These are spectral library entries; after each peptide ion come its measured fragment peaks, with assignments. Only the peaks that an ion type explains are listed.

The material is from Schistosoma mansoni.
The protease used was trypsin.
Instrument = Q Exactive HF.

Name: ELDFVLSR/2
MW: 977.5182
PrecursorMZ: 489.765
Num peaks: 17
72.081 33 imm V
84.045 11 imm E-H2O
86.097 100 imm L/I
88.039 4 imm D
102.055 4 a1
120.081 41 imm F
173.129 4 int LS-CO
175.118 18 y1
201.123 4 int LS
215.138 14 a2
229.118 5 int LD
235.107 8 int DF-CO
263.102 4 int DF
375.235 16 y3
474.304 16 y4
621.372 9 y5
736.397 19 y6
Estimated confidence: 99%